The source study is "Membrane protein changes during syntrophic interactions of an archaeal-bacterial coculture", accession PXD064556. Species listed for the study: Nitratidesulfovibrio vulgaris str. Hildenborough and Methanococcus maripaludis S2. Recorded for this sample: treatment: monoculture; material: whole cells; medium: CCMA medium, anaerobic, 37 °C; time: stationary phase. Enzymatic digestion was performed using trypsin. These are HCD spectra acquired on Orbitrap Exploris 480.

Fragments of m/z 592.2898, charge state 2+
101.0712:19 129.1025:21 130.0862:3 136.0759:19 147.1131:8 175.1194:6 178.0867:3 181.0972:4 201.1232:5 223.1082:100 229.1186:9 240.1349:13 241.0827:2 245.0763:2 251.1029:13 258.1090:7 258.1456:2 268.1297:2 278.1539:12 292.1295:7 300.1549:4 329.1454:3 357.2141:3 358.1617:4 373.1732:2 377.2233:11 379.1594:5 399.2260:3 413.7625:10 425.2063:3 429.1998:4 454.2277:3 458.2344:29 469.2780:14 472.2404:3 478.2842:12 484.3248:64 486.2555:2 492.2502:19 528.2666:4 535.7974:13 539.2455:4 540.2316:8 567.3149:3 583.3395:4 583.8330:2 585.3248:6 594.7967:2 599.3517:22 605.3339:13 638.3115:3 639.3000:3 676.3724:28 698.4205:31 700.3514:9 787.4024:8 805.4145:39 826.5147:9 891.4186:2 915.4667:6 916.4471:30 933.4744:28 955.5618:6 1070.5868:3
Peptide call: SYQEALDVMK, probability 0.99
Monoisotopic mass: 1182.5591 Da
Bonds covered: 8 of 9
Organism: Methanococcus maripaludis
Observed mass: 1182.565 Da
Fragment assignments:
ion	m/z
imm(Q)	101.0712
y1-H2O	129.1025
y1-NH3	130.0862
imm(Y)	136.0759
y1	147.1131
internal-LD-CO	201.1232
a2	223.1082
internal-LD	229.1186
b2	251.1029
internal-QE	258.1090
y2	278.1539
internal-YQ	292.1295
internal-ALD	300.1549
internal-QEA	329.1454
y3	377.2233
b3	379.1594
internal-ALDV	399.2260
internal-EALD	429.1998
y8-H2O++	458.2344
y4	492.2502
y5	605.3339
y6	676.3724
y7-H2O	787.4024
y7	805.4145
y8-H2O	915.4667
y8-NH3	916.4471
y8	933.4744